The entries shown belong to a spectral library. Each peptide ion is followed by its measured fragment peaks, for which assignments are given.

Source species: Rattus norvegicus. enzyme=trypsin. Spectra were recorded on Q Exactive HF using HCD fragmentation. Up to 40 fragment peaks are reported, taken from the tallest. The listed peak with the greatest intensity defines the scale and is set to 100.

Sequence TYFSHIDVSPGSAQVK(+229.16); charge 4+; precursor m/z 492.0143
Masse 101.072 Int. 17 [imm(Q)];
Masse 110.072 Int. 19 [imm(H)];
Masse 120.081 Int. 11 [imm(F)];
Masse 136.076 Int. 14 [imm(Y)];
Masse 155.082 Int. 10 [int(PG)];
Masse 175.088 Int. 9;
Masse 175.119 Int. 25;
Masse 183.114 Int. 9;
Masse 217.734 Int. 9;
Masse 217.756 Int. 10;
Masse 224.103 Int. 24 [int(SPG-H2O)];
Masse 230.170 Int. 28 [tag ion];
Masse 237.124 Int. 41 [a2];
Masse 242.113 Int. 11 [int(SPG)];
Masse 248.181 Int. 23;
Masse 265.119 Int. 8 [b2];
Masse 293.200 Int. 9;
Masse 376.276 Int. 100 [y1];
Masse 442.279 Int. 7;
Masse 447.314 Int. 16;
Masse 458.952 Int. 9;
Masse 473.331 Int. 8;
Masse 475.346 Int. 53 [y2];
Masse 498.815 Int. 9;
Masse 546.383 Int. 9;
Masse 586.377 Int. 19 [y3-NH3];
Masse 603.407 Int. 13 [y3];
Masse 612.381 Int. 21;
Masse 643.435 Int. 11;
Masse 659.446 Int. 7;
Masse 677.344 Int. 9;
Masse 749.366 Int. 7 [b6];
Masse 825.402 Int. 9;
Masse 826.396 Int. 10;
Masse 827.414 Int. 7;
Masse 828.409 Int. 7;
Masse 864.392 Int. 10 [b7];
Masse 963.462 Int. 9 [b8];
Masse 1032.471 Int. 10 [b9-H2O];
Masse 1050.489 Int. 15 [b9]
Match confidence: near certain

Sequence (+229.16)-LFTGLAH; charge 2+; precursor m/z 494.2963
Masse 102.055 Int. 3;
Masse 110.072 Int. 86 [imm(H)];
Masse 120.081 Int. 9 [imm(F)];
Masse 133.043 Int. 12;
Masse 136.076 Int. 6;
Masse 156.077 Int. 100 [y1];
Masse 158.093 Int. 3;
Masse 175.119 Int. 13;
Masse 209.104 Int. 5 [y2-H2O];
Masse 217.313 Int. 6;
Masse 227.114 Int. 14 [y2];
Masse 230.171 Int. 19 [tag ion];
Masse 248.181 Int. 8;
Masse 315.259 Int. 4 [a1];
Masse 338.182 Int. 4;
Masse 343.255 Int. 13 [b1];
Masse 376.276 Int. 9;
Masse 393.234 Int. 6;
Masse 442.323 Int. 3;
Masse 451.267 Int. 7;
Masse 472.815 Int. 6;
Masse 490.326 Int. 5 [b2];
Masse 508.349 Int. 3;
Masse 522.347 Int. 12;
Masse 524.274 Int. 8;
Masse 564.353 Int. 4;
Masse 591.373 Int. 7 [b3];
Masse 595.312 Int. 8;
Masse 606.349 Int. 3;
Masse 619.401 Int. 3;
Masse 640.424 Int. 3;
Masse 648.394 Int. 27 [b4];
Masse 651.339 Int. 3;
Masse 720.450 Int. 5;
Masse 724.379 Int. 4;
Masse 733.484 Int. 14 [a5];
Masse 761.477 Int. 30 [b5];
Masse 830.476 Int. 3;
Masse 831.488 Int. 4;
Masse 832.515 Int. 18 [b6]
Match confidence: near certain